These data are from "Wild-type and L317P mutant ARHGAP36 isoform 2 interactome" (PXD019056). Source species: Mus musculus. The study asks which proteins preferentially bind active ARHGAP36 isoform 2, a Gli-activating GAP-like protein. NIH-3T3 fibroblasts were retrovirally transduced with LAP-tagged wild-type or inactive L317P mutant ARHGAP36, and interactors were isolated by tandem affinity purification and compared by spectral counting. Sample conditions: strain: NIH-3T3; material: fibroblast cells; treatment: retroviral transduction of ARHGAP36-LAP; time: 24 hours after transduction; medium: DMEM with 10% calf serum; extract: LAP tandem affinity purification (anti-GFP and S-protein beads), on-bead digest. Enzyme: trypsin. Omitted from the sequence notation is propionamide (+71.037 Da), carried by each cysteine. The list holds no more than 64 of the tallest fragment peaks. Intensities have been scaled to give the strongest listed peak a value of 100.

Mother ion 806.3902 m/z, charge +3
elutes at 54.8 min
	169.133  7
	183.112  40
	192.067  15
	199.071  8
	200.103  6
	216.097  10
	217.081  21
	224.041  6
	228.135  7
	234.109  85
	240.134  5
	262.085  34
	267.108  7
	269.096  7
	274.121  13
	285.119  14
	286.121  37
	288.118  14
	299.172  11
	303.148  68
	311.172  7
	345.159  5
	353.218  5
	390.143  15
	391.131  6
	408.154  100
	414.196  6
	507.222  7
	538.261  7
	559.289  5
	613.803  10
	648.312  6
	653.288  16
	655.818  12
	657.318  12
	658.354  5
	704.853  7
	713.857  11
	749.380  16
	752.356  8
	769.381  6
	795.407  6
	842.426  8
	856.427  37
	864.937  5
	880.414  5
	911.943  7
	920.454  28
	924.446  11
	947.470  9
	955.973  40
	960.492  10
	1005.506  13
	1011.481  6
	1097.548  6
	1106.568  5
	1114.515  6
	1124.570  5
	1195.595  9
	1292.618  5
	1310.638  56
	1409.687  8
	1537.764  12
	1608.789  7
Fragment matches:
234.109 → y2
408.154 → y3
507.222 → y4
303.148 → b2
960.492 → b8
1097.548 → b9
613.803 → b10^2
657.318 → b11^2
713.857 → b12^2
749.380 → b13^2
856.427 → b15^2
920.454 → b16^2
955.973 → b17^2
1005.506 → b18^2
216.097 → y2-H2O
217.081 → y2-NH3
390.143 → y3-H2O
391.131 → y3-NH3
286.121 → b2-NH3
648.312 → b11-H2O^2
1409.687 → b12-NH3
704.853 → b12-H2O^2
911.943 → b16-NH3^2
200.103 → int(QA)
228.135 → int(VQ)
262.085 → int(CS)
267.108 → int(HE)
274.121 → int(VC)
299.172 → int(VQA)
311.172 → int(PVN)
345.159 → int(AVC)
414.196 → int(ADVQ)
559.289 → int(PVNTF)
658.354 → int(PVNTFV)
Candidate: CKPVNTFVHESLADVQAVCSQ
Estimated confidence: very strong
Mods: only the fixed ones
Molecular formula: C103H165N29O34S2
Calculated mass: 2416.1515 Da
Mass error: -1.1 ppm
Backbone bonds with an ion: 12 of 20
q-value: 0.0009
From protein: Ribonuclease pancreatic (RNASE1, P61823)
Species: Bos taurus
Observed mass: 2416.149 Da
Cleavage: one end was not made by the enzyme
Stretches of unproven order: C1-K2, P3-V8, D14-V15, S20-Q21